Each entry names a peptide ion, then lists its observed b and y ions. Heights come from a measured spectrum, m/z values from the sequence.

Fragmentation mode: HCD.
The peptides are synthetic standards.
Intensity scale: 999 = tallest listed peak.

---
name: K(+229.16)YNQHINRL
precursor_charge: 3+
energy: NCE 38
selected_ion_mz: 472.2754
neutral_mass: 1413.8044
mz: [288.20, 318.19, 326.70, 382.22, 402.25, 450.75, 515.33, 521.33, 635.37, 652.39, 763.43, 780.45, 894.49]
intensity: [60, 110, 270, 150, 849, 90, 999, 709, 659, 809, 460, 180, 90]
ion: ["y2", "b3²⁺", "y5²⁺", "b4²⁺", "y3", "b5²⁺", "y4", "b2", "b3", "y5", "b4", "y6", "y7"]

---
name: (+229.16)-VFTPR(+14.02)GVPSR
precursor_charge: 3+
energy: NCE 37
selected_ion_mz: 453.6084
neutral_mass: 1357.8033
mz: [175.12, 180.11, 262.15, 329.24, 359.20, 391.74, 422.77, 442.26, 451.28, 458.27, 476.31, 500.81, 515.29, 515.79, 577.35, 592.85]
intensity: [989, 70, 40, 599, 739, 230, 80, 90, 230, 140, 829, 559, 999, 360, 779, 440]
ion: ["y1", "y3²⁺", "y2", "b1", "y3", "y7²⁺", "b5²⁺", "y8²⁺", "b6²⁺", "y4", "b2", "b7²⁺", "y5", "y9²⁺", "b3", "b9²⁺"]

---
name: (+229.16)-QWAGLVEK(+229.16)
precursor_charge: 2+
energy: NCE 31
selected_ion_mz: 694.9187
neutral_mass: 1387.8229
mz: [358.23, 376.28, 505.32, 544.31, 604.39, 615.35, 672.37, 717.47, 774.49, 785.45, 845.53, 884.52, 1013.56, 1031.61]
intensity: [999, 529, 410, 420, 320, 509, 190, 120, 649, 320, 519, 270, 320, 909]
ion: ["b1", "y1", "y2", "b2", "y3", "b3", "b4", "y4", "y5", "b5", "y6", "b6", "b7", "y7"]

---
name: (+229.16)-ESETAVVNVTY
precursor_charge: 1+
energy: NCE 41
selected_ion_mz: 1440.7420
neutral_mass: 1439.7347
mz: [283.13, 359.21, 446.24, 575.29, 676.34, 747.37, 846.44, 945.51, 1059.55]
intensity: [10, 350, 240, 739, 999, 959, 340, 80, 50]
ion: ["y2", "b1", "b2", "b3", "b4", "b5", "b6", "b7", "b8"]

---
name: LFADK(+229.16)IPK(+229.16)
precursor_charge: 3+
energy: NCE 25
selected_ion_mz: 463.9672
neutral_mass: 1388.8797
mz: [237.17, 261.16, 332.20, 376.28, 402.74, 459.29, 472.34, 473.33, 529.85, 565.37, 638.91, 804.48, 917.57]
intensity: [70, 130, 20, 50, 150, 50, 70, 999, 80, 390, 70, 70, 20]
ion: ["y2²⁺", "b2", "b3", "y1", "b5²⁺", "b6²⁺", "y4²⁺", "y2", "y5²⁺", "y6²⁺", "y7²⁺", "b5", "b6"]

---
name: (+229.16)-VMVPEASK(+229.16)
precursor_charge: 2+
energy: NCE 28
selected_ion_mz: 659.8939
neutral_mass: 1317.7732
mz: [329.24, 376.28, 380.72, 460.28, 463.31, 534.34, 559.35, 663.39, 760.44, 785.44, 856.48, 859.51, 943.51, 990.55]
intensity: [400, 60, 30, 440, 70, 140, 989, 30, 999, 60, 30, 120, 10, 200]
ion: ["b1", "y1", "y5²⁺", "b2", "y2", "y3", "b3", "y4", "y5", "b5", "b6", "y6", "b7", "y7"]

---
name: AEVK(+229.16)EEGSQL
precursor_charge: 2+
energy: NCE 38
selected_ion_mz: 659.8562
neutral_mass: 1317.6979
mz: [132.10, 201.09, 260.16, 300.16, 347.19, 393.73, 404.21, 458.25, 486.76, 530.28, 657.41, 786.46, 915.50, 972.52, 1019.56, 1059.55, 1118.63, 1187.61]
intensity: [110, 999, 230, 80, 50, 80, 10, 40, 30, 70, 639, 579, 519, 320, 140, 260, 50, 30]
ion: ["y1", "b2", "y2", "b3", "y3", "b5²⁺", "y4", "b6²⁺", "b7²⁺", "b8²⁺", "b4", "b5", "b6", "b7", "y7", "b8", "y8", "b9"]

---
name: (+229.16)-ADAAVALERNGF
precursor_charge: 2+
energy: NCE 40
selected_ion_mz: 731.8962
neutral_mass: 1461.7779
mz: [166.09, 223.11, 301.21, 337.15, 416.23, 453.25, 487.27, 493.25, 558.31, 563.82, 620.85, 622.29, 649.36, 657.38, 728.41, 735.38, 806.42, 841.50, 905.48, 970.54, 976.52, 1047.56, 1162.59]
intensity: [40, 60, 250, 40, 859, 60, 360, 380, 999, 130, 40, 50, 50, 839, 869, 70, 150, 190, 100, 130, 110, 549, 130]
ion: ["y1", "y2", "b1", "y3", "b2", "y8²⁺", "b3", "y4", "b4", "b9²⁺", "b10²⁺", "y5", "b11²⁺", "b5", "b6", "y6", "y7", "b7", "y8", "b8", "y9", "y10", "y11"]